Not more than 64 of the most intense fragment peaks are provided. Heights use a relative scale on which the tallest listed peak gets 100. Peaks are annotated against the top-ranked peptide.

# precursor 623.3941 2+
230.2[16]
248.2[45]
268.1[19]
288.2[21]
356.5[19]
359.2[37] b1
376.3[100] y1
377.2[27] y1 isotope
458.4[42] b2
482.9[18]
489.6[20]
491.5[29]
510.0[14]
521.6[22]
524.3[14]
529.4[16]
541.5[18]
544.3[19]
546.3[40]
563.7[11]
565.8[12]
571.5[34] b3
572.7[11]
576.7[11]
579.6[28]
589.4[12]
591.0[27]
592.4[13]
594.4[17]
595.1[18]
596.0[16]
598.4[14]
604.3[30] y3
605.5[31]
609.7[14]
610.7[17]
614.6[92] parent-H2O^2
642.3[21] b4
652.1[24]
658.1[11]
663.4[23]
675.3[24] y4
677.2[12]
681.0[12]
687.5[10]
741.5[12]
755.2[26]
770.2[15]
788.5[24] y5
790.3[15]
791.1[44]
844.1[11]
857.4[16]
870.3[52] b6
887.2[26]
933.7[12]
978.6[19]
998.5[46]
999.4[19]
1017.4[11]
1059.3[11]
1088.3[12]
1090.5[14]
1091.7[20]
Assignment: [+229.1629]-EVLAIDK[+229.1629]
How sure: 0.85
Runners-up: [+229.1629]-EVIALDK[+229.1629], probability 0.10
Mods: a TMT 6/10/11-plex tag on the N-terminus and a TMT 6/10/11-plex tag on K7
Molecular formula: C51[13C]8H102N10[15N]2O16
Mass error: -0.8 ppm
Matched intensity: 32%
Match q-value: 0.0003
Observed mass: 1244.774 Da
Residues the ladder does not order: I5-D6

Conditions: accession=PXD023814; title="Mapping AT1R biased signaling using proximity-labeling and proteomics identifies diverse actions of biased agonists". Sample from Homo sapiens. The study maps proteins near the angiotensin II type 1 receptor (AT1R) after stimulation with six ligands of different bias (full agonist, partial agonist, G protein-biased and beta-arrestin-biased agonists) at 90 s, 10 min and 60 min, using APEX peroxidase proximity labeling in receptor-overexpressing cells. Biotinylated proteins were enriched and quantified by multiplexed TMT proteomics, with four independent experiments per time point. Recorded for this sample: material: cells (streptavidin-enriched proximity-labeled proteins); genotype: doxycycline-inducible AT1R-APEX overexpression; extract: biotin-streptavidin enrichment; method: TMT multiplexed labeling, Orbitrap. Proteolysis was carried out with trypsin. Fragmentation method: CID. Fragment tolerance: 0.5 m/z.